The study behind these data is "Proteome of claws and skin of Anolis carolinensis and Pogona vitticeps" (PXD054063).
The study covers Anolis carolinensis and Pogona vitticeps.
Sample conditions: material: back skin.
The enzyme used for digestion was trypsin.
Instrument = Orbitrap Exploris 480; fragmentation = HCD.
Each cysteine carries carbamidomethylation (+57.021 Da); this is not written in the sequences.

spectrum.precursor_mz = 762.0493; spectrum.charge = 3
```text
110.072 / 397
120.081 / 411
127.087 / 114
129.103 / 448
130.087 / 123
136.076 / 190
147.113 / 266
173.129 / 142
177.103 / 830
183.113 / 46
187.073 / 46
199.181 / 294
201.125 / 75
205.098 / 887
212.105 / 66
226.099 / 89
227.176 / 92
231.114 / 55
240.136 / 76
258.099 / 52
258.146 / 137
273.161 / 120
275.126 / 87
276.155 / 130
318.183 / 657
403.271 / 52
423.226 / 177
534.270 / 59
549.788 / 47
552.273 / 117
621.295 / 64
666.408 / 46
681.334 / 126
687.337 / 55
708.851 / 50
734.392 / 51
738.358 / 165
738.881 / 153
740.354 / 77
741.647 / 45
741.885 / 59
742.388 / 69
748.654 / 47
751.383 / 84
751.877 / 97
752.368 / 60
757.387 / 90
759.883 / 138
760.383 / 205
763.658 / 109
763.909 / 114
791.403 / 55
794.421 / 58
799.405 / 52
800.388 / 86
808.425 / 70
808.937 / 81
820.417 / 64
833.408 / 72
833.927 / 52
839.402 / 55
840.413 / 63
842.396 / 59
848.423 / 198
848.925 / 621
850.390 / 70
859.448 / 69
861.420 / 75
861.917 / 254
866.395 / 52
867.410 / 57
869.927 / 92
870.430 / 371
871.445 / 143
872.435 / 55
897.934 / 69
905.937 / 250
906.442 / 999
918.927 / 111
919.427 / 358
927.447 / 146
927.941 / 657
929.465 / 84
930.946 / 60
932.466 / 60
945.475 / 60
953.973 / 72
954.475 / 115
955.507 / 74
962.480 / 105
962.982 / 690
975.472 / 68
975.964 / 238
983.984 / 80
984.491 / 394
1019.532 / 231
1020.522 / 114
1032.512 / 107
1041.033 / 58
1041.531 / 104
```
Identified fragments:
ion	m/z
y1	147.113
y2	276.155
y3	423.226
y4	552.273
y7	866.395
y12++	759.883
y14++	869.927
y15++	927.447
y16++	983.984
b2	205.098
b3	318.183
b9	1019.532
y1-H2O	129.103
y1-NH3	130.087
y2-H2O	258.146
y14-NH3++	861.420
y15-NH3++	918.927
y16-NH3++	975.472
a2	177.103
immonium F	120.081
immonium Y	136.076
y12++ isotope	760.383
Peptide call: GFLIDGYPREVK[+43.0058]QGEEFEK
Reliability: 85%
Modified residues: carbamylation on K12 | Chemical formula: C103H154N26O33 | Calculated mass: 2283.1172 Da | Explained intensity: 34% | Protein: Adenylate kinase isoenzyme 1 (AK1, A0A6J0TPN0) | Location: 90-108 | Measured neutral mass: 2283.126 Da | Residues the ladder does not order: G1-F2, G6-Y7, P8-R9, E10-K12, Q13-E15